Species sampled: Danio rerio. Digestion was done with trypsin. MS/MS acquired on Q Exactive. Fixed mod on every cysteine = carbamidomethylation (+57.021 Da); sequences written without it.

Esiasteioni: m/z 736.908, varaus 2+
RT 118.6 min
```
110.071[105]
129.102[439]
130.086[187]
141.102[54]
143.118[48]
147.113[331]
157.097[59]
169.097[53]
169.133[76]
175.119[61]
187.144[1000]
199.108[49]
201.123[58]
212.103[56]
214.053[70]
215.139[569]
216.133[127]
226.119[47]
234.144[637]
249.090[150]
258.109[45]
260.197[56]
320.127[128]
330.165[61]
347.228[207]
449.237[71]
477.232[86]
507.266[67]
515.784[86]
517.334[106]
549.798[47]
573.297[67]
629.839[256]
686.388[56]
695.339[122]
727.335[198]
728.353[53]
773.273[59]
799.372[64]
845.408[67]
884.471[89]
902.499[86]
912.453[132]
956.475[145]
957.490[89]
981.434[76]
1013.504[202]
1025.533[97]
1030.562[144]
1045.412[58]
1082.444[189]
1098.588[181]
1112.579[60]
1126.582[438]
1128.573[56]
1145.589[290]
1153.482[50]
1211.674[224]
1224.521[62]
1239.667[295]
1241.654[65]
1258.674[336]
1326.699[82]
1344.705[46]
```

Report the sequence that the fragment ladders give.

Precursor: m/z 736.908; charge: 2+; neutral mass: 1471.801 Da.

In the y series, reading runs from the C-terminus and begins at water plus a proton (19.018):
y1 147.113: +128.095 = K
y2 234.144: +87.031 = S
y3 347.228: +113.084 = L/I
y5 517.334: +170.106 = a gap that may be A + V, or G + L/I (this step gives no order)
y? 902.499: +385.165 = an unassigned stretch
y? 1030.562: +128.063 = Q
y? 1145.589: +115.027 = D
y? 1258.674: +113.085 = L/I
Interval from the last y ion to the full peptide (MH+): 214.13 = a gap that may be L/I + T (this step gives no order)

b ions in order from the N-terminus, measured from a proton (1.007):
b2 215.139: +214.132 = a gap that may be L/I + T (this step gives no order)
b? 956.475: +741.336 = an unassigned stretch
b? 1013.504: +57.029 = G
b? 1126.582: +113.078 = L/I
b? 1239.667: +113.085 = L/I
b? 1326.699: +87.032 = S
Last b -> MH+ - H2O (whole peptide): 128.10 = K

Together the steps give [214.132]LDQ[385.165]GLLSK, with each open stretch written as its mass. I and L are not distinguished.

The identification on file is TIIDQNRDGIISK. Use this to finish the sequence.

TI accounts for the 214.132 gap (calc. 214.132).
NRD accounts for the 385.165 gap (calc. 385.171).
Total: 1471.799 Da calculated, 1471.801 Da from the precursor.

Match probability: 99%
Peak labels: 187.144 is a2, 234.144 is y2, 215.139 is b2, 129.102 is y1-H2O, 1126.582 is b10, 1258.674 is y11, 147.113 is y1, 1239.667 is b11, 1145.589 is y10, 629.839 is y11++, 1211.674 is a11, 347.228 is y3, 1013.504 is b9, 130.086 is y1-NH3, 1098.588 is a10, 956.475 is b8, 1030.562 is y9, 216.133 is y2-H2O, 517.334 is y5, 515.784 is y9++, 902.499 is y8, 1326.699 is b12, 573.297 is y10++, 507.266 is y9-NH3++, 1241.654 is y11-NH3, 201.123 is internal IS, 686.388 is y12++